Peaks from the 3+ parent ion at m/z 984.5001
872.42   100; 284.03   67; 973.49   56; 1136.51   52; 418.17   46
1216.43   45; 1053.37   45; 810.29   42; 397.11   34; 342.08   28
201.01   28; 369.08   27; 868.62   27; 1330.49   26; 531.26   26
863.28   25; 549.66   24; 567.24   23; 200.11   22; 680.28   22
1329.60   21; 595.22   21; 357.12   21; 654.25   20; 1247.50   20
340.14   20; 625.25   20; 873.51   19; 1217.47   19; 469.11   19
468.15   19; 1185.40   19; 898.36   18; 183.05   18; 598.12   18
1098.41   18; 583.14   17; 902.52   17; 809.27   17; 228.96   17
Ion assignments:
m/z 418.17: y4+
m/z 531.26: y5+
m/z 872.42: y8+
m/z 973.49: y9+
m/z 1136.51: y10+
m/z 357.12: b3+
m/z 898.36: b8+
m/z 1330.49: b12+
m/z 1247.50: y11-NH3+
m/z 340.14: b3-NH3+
m/z 468.15: b4-NH3+
m/z 567.24: b5-NH3+
m/z 680.28: b6-H2O+
m/z 810.29: b7-NH3+
m/z 1098.41: b10-H2O+
m/z 200.11: a2+
m/z 809.27: b7-H2O+ or b16++
m/z 873.51: y8+ isotope
Best candidate: QVEQVNEAMSITGGATAQYTPMLLGITK (highly likely)
PTMs: none
Chemical formula: C127H211N33O43S2
Precursor error: +0.2 ppm
Intensity explained: 49%
Bond coverage: 8 of 27
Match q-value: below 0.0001
Source protein: DNA-directed RNA polymerase subunit beta' (rpoC2, Q110H3)
Organism: Trichodesmium erythraeum
Observed mass: 2950.478 Da
Order not fixed by the main ion series: Q1-E3, Q4-A8, M9-T12, G13-Q18, P21-L23, G25-K28

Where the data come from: The sample originates from Trichodesmium erythraeum IMS101. Sample details: strain: IMS101. Proteins were proteolysed with trypsin. Mass spectrometer: Orbitrap Fusion. Fragment masses are of low resolution, good to about 0.5 m/z.